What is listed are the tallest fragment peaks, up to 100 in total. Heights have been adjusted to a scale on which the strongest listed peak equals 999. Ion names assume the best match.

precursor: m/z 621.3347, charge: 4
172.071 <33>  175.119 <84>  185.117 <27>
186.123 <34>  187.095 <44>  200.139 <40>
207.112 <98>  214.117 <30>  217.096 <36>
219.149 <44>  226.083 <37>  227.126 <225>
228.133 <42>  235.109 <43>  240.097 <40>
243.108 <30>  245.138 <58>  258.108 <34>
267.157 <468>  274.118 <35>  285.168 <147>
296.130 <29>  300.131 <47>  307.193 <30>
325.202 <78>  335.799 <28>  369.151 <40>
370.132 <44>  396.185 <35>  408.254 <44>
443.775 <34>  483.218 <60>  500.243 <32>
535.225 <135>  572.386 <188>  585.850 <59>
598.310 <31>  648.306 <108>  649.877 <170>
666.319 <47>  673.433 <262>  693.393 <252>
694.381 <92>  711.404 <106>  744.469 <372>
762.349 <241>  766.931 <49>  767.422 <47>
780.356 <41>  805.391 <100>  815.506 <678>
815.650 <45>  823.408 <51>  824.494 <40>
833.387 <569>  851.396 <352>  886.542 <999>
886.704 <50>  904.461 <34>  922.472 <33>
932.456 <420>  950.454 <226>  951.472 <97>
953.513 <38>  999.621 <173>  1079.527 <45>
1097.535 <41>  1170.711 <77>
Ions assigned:
- 172.071: internal GN
- 175.119: y1
- 200.139: internal NI-CO
- 207.112: internal FS-CO
- 214.117: internal AAA
- 217.096: internal FS-H2O
- 228.133: internal NI
- 235.109: internal FS
- 240.097: b2-H2O
- 243.108: internal AGN
- 258.108: b2
- 300.131: internal GAGN
- 408.254: y8 2+
- 443.775: y9 2+
- 535.225: b5-H2O
- 572.386: y5
- 585.850: y12 2+
- 648.306: b6-H2O
- 649.877: y14 2+
- 666.319: b6
- 673.433: y6
- 693.393: y15 2+
- 744.469: y7
- 762.349: b8-H2O
- 766.931: y16 2+
- 780.356: b8
- 815.506: y8
- 833.387: b9-H2O
- 851.396: b9
- 886.542: y9
- 922.472: a10
- 932.456: b10-H2O
- 950.454: b10
- 999.621: y10
- 1079.527: b11-H2O
- 1097.535: b11
Proposed sequence: EQASHLGGAVFSGAGNIAAATGLVKR
Match probability: 99%
Mods: none
Error: +0.4 ppm
Backbone bonds with an ion: 15 of 25
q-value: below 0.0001
Observed mass: 2481.310 Da

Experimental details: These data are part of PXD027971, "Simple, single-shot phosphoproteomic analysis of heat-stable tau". Species in the dataset: Macaca mulatta and Rattus norvegicus. The protein sample was treated with trypsin for digestion. Mass spectrometer: Q Exactive.